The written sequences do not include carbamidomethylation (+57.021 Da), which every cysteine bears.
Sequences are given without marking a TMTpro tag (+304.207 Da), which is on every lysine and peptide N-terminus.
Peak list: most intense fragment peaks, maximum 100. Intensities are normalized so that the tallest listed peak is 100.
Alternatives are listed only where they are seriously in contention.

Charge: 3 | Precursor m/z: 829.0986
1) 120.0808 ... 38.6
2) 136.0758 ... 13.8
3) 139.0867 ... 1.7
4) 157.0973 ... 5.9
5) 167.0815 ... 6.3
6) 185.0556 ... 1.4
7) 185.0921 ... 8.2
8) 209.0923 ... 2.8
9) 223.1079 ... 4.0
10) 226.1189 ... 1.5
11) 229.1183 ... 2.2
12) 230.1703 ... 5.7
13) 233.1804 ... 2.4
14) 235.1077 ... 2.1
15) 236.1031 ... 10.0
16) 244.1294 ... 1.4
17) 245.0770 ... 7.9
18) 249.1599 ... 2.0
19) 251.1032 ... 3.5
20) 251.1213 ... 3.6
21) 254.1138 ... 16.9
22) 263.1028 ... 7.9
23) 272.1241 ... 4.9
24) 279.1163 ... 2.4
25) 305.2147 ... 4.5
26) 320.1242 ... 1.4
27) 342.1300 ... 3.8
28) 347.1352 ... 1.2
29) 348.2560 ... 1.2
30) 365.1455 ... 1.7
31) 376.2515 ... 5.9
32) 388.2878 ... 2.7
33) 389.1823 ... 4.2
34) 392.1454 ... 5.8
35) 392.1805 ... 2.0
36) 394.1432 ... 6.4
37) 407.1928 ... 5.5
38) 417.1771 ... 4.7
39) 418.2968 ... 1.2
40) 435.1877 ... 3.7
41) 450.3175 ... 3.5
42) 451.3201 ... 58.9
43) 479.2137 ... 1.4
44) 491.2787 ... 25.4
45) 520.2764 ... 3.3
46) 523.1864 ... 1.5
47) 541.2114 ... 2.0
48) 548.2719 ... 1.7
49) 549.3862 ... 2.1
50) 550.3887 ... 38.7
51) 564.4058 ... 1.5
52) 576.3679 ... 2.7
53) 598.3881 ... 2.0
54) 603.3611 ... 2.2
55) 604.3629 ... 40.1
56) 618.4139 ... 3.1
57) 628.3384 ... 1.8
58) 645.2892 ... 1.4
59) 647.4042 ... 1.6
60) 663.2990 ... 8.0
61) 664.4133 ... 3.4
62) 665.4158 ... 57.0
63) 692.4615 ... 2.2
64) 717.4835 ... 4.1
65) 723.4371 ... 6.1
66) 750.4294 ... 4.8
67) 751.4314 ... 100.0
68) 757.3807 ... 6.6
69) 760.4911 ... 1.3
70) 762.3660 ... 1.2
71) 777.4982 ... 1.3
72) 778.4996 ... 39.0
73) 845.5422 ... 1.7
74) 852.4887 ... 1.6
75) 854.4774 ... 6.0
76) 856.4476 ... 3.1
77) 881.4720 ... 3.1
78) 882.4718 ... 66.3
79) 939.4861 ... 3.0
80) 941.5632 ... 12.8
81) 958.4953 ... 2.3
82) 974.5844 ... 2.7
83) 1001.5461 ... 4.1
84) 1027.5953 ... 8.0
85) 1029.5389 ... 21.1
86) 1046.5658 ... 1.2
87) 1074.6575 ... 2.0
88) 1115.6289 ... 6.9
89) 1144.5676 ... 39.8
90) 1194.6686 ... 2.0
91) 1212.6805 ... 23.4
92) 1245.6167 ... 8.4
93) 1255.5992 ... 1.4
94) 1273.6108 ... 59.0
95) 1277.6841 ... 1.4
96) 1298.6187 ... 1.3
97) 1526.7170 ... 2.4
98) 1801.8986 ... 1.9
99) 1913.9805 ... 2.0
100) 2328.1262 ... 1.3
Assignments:
451.3201: y1 +K
550.3887: y2 +V
665.4158: y3 +D
778.4996: y4 +L
941.5632: y5 +Y
1115.6289: y7 +SS
1212.6805: y8 +P
376.2515: b1 +A
491.2787: b2 +D
604.3629: b3 +I
751.4314: b4 +F
882.4718: b5 +M
1029.5389: b6 +F
1144.5676: b7 +D
1273.6108: b8 +E
647.4042: y3-H2O
760.4911: y4-H2O
1194.6686: y8-H2O
1255.5992: b8-H2O
1526.7170: b11-H2O
348.2560: a1
576.3679: a3
723.4371: a4
854.4774: a5
1001.5461: a6
1245.6167: a8
157.0973: PS-CO internal
167.0815: PS-H2O internal
185.0921: PS internal
223.1079: SY-CO internal
229.1183: DI internal
235.1077: FD-CO internal
245.0770: DE internal
251.1032: SY internal
251.1213: FM-CO internal
254.1138: PSS-H2O internal
263.1028: FD internal
272.1241: PSS internal
279.1163: FM internal
342.1300: DEP internal
392.1454: FDE internal
392.1805: YLD internal
394.1432: MFD internal
435.1877: PSSY internal
479.2137: SYLD internal
523.1864: MFDE internal
541.2114: FMFD internal
548.2719: PSSYL internal
663.2990: PSSYLD internal
120.0808: imm. F
136.0758: imm. Y
305.2147: intact tag
Peptide call: ADIFMFDEPSSYLDVK
How sure: 0.99
Modifications: only the fixed ones
Molecular formula: C102[13C]14H175N19[15N]4O34S
Precursor error: -0.2 ppm
Matched intensity: 86%
Backbone bonds with an ion: 14 of 15
From protein: ATP-binding cassette sub-family E member 1 (Abce1, A6IYH8)
Residues: 235-250
Probable co-eluting peptide: ITVVQEVDTVEICGALK (3+), giving y2 564.4058, b3 618.4139, y4 692.4615, b4 717.4835, b5 845.5422, y5 852.4887, b6 974.5844

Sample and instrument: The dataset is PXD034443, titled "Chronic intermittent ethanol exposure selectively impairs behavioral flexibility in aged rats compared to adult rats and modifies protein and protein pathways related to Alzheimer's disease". This one is from Rattus norvegicus. Peptides were produced with trypsin as the protease. Instrument: Q Exactive HF.